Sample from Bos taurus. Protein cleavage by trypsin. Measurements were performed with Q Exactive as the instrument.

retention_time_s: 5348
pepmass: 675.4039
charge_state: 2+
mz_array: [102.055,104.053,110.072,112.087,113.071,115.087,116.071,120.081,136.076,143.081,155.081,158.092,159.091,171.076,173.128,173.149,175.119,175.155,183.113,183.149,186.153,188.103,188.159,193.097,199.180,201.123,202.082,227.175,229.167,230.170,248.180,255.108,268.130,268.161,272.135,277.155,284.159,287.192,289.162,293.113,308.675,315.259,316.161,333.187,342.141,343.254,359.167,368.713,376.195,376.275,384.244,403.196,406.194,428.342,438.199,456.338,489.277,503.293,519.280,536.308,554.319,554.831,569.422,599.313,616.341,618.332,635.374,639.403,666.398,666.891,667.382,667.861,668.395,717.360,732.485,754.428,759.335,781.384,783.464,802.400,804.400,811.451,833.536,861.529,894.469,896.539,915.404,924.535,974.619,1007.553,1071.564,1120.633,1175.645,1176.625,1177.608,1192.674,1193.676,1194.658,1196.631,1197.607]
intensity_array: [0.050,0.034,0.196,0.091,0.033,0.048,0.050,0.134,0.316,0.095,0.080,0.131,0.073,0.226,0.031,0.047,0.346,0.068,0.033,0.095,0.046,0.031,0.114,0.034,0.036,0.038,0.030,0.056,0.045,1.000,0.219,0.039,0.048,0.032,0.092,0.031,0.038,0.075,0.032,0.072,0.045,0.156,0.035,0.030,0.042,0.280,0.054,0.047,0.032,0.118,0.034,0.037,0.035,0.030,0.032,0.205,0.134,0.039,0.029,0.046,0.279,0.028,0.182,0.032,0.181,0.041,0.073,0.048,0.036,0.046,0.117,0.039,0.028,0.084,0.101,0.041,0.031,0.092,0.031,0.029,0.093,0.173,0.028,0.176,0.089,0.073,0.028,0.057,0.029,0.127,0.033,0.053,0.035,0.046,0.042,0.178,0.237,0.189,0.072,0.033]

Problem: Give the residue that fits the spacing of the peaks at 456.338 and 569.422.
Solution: The observed gap, 113.084, agrees with the residue mass of leucine or isoleucine (L/I), 113.084.

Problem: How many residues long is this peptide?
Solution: 9 residues long.

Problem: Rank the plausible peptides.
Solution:
* [TMT6plex]-LLIYQ[Deamidated]ISNR	secure, 99%

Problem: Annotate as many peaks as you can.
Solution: R-NH3 immonium (112.087); Y immonium (136.076); y(1)-NH3+ (158.092); y(1)+ (175.119); tag ion (230.170); y(2)-NH3+ (272.135); y(2)+ (289.162); a(1)+ (315.259); b(1)+ (343.254); y(3)-NH3+ (359.167); y(3)+ (376.195); IYQ[Deamidated] internal (406.194); a(2)+ (428.342); b(2)+ (456.338); y(4)+ (489.277); LIYQ[Deamidated] internal (519.280); b(3)+ (569.422); parent-H2O++ (666.398); parent-NH3++ (666.891); b(4)+ (732.485); y(6)+ (781.384); a(5)+ (833.536); b(5)+ (861.529); y(7)+ (894.469); b(6)+ (974.619); y(8)+ (1007.553)

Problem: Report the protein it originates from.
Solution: Ig-like domain-containing protein (A0A3Q1NKQ0), residues 51 to 59.

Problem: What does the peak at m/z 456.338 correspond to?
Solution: Ion: b(2)+. m/z: 456.338. Corresponds to the first 2 residues (LL), charge 1+.

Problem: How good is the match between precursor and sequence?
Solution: The calculated m/z is 675.4031, so the error is +1.1 ppm.